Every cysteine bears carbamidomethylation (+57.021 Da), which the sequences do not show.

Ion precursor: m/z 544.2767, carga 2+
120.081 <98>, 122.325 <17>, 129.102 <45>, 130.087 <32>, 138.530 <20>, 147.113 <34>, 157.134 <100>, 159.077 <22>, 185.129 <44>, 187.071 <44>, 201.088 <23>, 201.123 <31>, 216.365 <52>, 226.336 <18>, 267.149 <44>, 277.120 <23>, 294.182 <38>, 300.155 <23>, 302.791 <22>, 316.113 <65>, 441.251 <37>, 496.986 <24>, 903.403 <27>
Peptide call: LADAEFFFK
Match confidence: very strong
Molecular formula: C54H74N10O14 | Precursor error: +0.2 ppm | Intensity explained: 71% | Cleavages seen: 5 of 8 | Observed mass: 1086.539 Da
Ion assignments:
mz,ion
120.081,immonium F
129.102,y1-H2O
130.087,y1-NH3
147.113,y1
157.134,a2
159.077,internal-AD-CO
185.129,b2
187.071,internal-AD
201.088,internal-AE
277.120,internal-EF
294.182,y2
300.155,b3
316.113,internal-DAE
441.251,y3

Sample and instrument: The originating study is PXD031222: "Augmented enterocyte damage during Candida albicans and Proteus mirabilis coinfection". The study's record names Candida albicans and Proteus mirabilis HI4320. Experimental condition: strain: HI4320; medium: KBM cell culture medium; treatment: none (unconditioned medium); time: 5 h. Digestion: trypsin. Acquisition instrument: Q Exactive HF.